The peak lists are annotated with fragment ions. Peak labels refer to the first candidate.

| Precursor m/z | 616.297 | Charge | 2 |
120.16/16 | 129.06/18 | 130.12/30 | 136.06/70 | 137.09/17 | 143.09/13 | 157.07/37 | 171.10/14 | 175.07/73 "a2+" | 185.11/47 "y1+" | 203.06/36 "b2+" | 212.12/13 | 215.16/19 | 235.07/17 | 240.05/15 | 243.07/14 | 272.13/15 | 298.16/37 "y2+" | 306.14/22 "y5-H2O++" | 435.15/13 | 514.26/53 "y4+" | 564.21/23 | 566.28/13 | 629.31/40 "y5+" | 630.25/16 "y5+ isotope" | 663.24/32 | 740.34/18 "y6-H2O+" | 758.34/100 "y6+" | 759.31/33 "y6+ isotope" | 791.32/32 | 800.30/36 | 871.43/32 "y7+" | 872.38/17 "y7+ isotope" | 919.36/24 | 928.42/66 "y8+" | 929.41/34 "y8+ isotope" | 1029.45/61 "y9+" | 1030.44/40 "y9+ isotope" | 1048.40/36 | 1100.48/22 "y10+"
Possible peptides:
1. MATGIEDSELR(+10.01) (confident)
Modified residues: a heavy SILAC label on R11; Elemental formula: C43[13C]6H84N10[15N]4O20S; Calculated monoisotopic mass: 1230.5790 Da; Explained intensity: 59%; Protein's organism: Homo sapiens

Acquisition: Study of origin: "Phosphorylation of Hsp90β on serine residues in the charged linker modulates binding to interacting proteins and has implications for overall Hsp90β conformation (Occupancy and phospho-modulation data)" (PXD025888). Organism of origin: Homo sapiens. Mass spectrometer: Orbitrap Fusion. Expect fragment mass errors of up to 0.5 m/z.